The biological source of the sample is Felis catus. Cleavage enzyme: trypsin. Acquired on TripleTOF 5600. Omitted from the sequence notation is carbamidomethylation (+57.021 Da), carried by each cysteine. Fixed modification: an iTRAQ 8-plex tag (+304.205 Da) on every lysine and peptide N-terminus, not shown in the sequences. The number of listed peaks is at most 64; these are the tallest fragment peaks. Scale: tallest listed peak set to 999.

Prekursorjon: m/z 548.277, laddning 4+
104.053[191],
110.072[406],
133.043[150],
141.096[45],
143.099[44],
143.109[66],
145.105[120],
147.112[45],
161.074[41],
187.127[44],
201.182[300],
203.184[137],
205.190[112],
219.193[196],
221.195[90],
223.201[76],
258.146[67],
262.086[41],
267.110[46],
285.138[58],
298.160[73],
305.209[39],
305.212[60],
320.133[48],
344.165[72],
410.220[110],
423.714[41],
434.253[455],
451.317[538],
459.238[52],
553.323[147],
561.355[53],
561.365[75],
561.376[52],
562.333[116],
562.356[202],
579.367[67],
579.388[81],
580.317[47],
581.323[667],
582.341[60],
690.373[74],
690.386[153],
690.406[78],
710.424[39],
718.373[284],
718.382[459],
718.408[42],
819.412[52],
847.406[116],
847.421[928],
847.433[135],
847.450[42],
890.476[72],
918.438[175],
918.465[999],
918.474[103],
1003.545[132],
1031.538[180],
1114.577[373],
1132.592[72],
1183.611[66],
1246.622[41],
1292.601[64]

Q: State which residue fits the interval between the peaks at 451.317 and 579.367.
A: A difference of 128.050 is observed; it matches glutamine (Q), residue mass 128.059.

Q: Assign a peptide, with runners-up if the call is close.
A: EFHEAITCMGMQK
Confidence: 0.99

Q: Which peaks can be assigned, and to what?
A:
| m/z | ion |
|---|---|
| 918.465 | b5 |
| 847.421 | b4 |
| 581.323 | b2 |
| 451.317 | y1 |
| 718.382 | b3 |
| 434.253 | b1 |
| 110.072 | H immonium |
| 1114.577 | b7-18 |
| 562.356 | y2-17 |
| 104.053 | M immonium |
| 1031.538 | b6 |
| 690.386 | a3 |
| 133.043 | C(cam) immonium |
| 553.323 | a2 |
| 1003.545 | a6 |
| 561.365 | y2-18 |
| 1132.592 | b7 |
| 579.367 | y2 |
| 1292.601 | b8 |
| 305.212 | tag ion |
| 267.110 | int(HE) |
| 262.086 | int(TC) |
| 710.424 | y3 |

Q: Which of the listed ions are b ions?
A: b1, b2, b3, b4, b5, b6, b7 and b8.

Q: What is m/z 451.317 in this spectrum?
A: The ion observed at m/z 451.317 is y1. It represents the last residue (K), charge 1+.

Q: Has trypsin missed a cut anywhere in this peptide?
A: No site was missed.